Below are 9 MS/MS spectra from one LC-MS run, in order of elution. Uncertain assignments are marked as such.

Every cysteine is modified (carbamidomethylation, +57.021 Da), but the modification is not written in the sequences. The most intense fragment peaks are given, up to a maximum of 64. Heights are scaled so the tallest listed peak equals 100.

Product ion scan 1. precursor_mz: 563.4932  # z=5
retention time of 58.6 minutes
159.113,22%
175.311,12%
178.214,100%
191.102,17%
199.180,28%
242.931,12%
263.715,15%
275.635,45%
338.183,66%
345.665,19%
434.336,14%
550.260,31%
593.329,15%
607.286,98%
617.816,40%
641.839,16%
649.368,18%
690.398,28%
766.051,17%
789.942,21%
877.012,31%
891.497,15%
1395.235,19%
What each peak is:
338.183  y2 +YR
550.260  y4 +PD
275.635  y4++
607.286  y5 +G
877.012  b15++
159.113  a2
Matches: {"SVHKVEPITK[GG]HIGLVYSGM[Oxidation]GPDYR": "40%", "SVHK[GG]VEPITKHIGLVYSGM[Oxidation]GPDYR": "15%"}

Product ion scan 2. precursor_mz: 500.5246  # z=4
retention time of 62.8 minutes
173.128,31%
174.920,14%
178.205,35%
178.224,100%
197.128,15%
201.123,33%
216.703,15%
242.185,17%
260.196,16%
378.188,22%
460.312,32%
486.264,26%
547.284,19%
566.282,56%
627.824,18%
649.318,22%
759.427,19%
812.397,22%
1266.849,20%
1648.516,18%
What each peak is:
260.196  y2 +IK
460.312  y4 +SL
242.185  b2 +KL
486.264  b4 +ED
649.318  b5 +Y
Matches: {"KLEDYYKIDEK[GG]SLIK": "70%", "KLEDYYK[GG]IDEKSLIK": "15%"}
Protein's organism: Homo sapiens

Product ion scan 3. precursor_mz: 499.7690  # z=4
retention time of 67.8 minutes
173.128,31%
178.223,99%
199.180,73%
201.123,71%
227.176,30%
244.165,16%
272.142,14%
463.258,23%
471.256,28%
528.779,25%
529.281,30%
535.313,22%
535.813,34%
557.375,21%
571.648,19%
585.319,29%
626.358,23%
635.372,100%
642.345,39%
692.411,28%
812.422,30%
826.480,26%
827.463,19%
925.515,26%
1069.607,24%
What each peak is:
812.422  y7
925.515  y8 +L
463.258  y8++
528.779  y9++ +M
585.319  y10++ +L
642.345  y11++ +N
471.256  b3 +DLK[GG]
201.123  a2
529.281  y9++ 13C
Matches: {"DLK[GG]LENLMLDKDGHIK": "70%", "DIK[GG]LENLMLDKDGHIK": "20%"}

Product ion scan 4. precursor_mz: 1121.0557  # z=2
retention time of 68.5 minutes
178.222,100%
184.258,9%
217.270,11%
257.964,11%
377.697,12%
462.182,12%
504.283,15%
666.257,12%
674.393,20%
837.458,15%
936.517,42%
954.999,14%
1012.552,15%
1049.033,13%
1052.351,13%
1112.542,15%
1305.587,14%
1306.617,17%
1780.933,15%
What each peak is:
462.182  y4
1305.587  y11
504.283  b4
674.393  b6 +GI
837.458  b7 +Y
936.517  b8 +V
1112.542  precursor-NH3++
Matches: {"KFLDGIYVSEK[GG]GTVQQADE": "90%"}
Elemental formula: C98H153N25O35
Precursor mass error: +0.3 ppm
Cleavages seen: 5 of 18
Protein's organism: Homo sapiens
Order not shown by the fragments: K1-D4, G5-I6, S9-Q15, Q16-E19

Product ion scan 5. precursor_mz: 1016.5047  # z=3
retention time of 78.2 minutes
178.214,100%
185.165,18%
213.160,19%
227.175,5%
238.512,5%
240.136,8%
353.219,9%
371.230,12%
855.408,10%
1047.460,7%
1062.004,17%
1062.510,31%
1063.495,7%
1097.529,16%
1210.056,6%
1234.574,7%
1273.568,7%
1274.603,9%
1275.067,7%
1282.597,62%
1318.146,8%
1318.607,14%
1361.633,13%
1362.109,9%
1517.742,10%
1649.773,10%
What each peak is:
1361.633  y10
1517.742  y12 +GV
1062.004  y17++
1097.529  y18++ +A
1282.597  y22++
213.160  b2 +VI
185.165  a2
1062.510  y17++ 13C
Matches: {"VIISAPSADAPMFVMGVNHEK[GG]YDNSLK": "55%", "VIISAPSADAPMFVMGVNHEKYDNSLK[GG]": "5%"}

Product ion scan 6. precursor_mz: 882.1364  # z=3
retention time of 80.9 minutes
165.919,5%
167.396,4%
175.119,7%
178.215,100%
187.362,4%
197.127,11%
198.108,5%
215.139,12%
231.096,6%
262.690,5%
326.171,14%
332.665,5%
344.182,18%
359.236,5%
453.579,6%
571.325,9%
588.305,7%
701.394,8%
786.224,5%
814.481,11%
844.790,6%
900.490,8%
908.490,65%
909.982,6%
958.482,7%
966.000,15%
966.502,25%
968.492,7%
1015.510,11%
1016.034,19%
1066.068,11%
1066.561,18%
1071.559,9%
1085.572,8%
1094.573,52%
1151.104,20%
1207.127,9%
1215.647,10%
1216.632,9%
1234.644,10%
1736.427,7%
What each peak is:
175.119  y1 +R
359.236  y3 +IA
588.305  y5 +ND
701.394  y6 +I
814.481  y7 +L
1234.644  y10 +YQE
908.490  y14++
966.000  y15++ +D
1066.068  y17++ +TV
1094.573  y18++ +G
1151.104  y19++ +L
1215.647  y20++ +E
215.139  b2 +LT
344.182  b3 +E
1216.632  y10-H2O
1085.572  y18-H2O++
1207.127  y20-NH3++
197.127  b2-H2O
326.171  b3-H2O
231.096  internal-TE
966.502  y15++ 13C
1066.561  y17++ 13C
Matches: {"LTELGTVDPK[GG]NKYQELINDIAR": "80%", "LTELGTVDPKNK[GG]YQELINDIAR": "20%"}
Protein's organism: Homo sapiens

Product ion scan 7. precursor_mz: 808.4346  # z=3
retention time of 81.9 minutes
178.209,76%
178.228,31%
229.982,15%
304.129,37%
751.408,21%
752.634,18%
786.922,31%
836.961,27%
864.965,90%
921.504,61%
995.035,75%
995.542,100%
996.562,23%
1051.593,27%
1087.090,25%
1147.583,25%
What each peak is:
751.408  y12++
786.922  y13++ +A
864.965  y15++ +GV
921.504  y16++ +L
995.035  y17++ +F
1051.593  y18++ +L
1087.090  y19++ +A
304.129  b3-H2O
995.542  y17++ 13C
Matches: {"YSALFLGVAYGATRYNYLKPR": "90%"}
Elemental formula: C115H171N29O29
Precursor mass error: +0.9 ppm
Cleavages seen: 7 of 20
Protein's organism: Homo sapiens
Order not shown by the fragments: Y1-S2, G7-V8, Y10-R21

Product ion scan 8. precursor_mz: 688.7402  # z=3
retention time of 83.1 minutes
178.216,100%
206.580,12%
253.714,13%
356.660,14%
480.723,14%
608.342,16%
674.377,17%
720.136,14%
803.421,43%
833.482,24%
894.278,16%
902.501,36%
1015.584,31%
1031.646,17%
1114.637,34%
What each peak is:
674.377  y5
803.421  y6 +E
902.501  y7 +V
1015.584  y8 +I
1114.637  y9 +V
833.482  b8-H2O
Matches: {"QLLLTPNAVVIVEDAK[GG]VK": "80%", "QLLLTPNAVVIVEDAKVK[GG]": "5%"}
Protein's organism: Homo sapiens

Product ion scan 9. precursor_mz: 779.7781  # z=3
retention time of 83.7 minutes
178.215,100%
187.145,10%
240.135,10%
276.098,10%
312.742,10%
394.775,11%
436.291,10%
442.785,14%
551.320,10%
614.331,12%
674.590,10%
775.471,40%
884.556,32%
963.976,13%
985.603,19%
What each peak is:
884.556  y7
442.785  y7++
985.603  y8 +T
775.471  y14++
240.135  internal-PAA
614.331  internal-PAAFIN
Matches: {"SSPAAFINPPIGTVTPALK[GG]LTK": "45%", "SSPAAFINPPIGTVTPALKLTK[GG]": "15%"}

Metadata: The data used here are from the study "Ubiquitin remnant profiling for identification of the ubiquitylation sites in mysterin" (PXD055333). Organism(s): Homo sapiens. Experimental condition: strain: HEK293T; material: cells; extract: K-ε-GG ubiquitin remnant peptide enrichment. The enzyme used for digestion was trypsin. The peptide ions were fragmented by HCD; the mass spectrometer was Orbitrap Fusion Lumos.